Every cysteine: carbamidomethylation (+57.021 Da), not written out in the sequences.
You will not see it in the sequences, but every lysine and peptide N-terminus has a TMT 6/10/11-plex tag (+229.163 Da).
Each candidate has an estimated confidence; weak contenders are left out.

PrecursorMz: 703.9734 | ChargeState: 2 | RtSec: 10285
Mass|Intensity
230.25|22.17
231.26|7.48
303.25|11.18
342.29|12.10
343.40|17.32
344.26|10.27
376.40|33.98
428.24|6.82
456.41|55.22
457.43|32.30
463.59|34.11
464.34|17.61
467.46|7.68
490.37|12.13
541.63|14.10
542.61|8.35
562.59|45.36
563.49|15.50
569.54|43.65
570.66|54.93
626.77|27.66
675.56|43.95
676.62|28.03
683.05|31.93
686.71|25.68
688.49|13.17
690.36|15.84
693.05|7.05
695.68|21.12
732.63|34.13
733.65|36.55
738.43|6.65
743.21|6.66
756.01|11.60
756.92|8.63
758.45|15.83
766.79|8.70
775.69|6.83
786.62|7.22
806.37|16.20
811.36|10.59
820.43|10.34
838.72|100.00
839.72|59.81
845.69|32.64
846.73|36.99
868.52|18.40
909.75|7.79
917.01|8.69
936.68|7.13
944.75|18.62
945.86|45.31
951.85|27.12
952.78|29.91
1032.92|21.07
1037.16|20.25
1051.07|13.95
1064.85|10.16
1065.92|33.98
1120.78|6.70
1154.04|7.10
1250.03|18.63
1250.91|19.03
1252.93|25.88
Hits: {"LLIYLVSK": "almost certain"}
Elemental formula: C63[13C]8H121N11[15N]2O15
Precursor error: +0.6 ppm
From protein: Igk protein (Igk, Q58EU8)
Neutral mass: 1405.932 Da
Peak assignments: 838.72 y5, 839.72 y5 13C, 456.41 b2, 562.59 y3, 675.56 y4, 569.54 b3, 732.63 b4, 463.59 y2, 376.40 y1, 845.69 b5, 951.85 y6, 944.75 b6, 343.40 b1, 563.49 y3 13C, 541.63 a3, 1064.85 y7, 467.46 y6-H2O++

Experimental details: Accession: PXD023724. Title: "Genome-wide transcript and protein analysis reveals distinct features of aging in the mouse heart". The sample was taken from Mus musculus. Sample conditions: strain: Diversity Outbred; material: heart; mixed in run: 10 mice of ages 6, 12 and 18 months, both sexes. Digestion enzyme: trypsin. Instrument: Orbitrap Fusion, CID. Fragment m/z values are accurate only to about 0.5.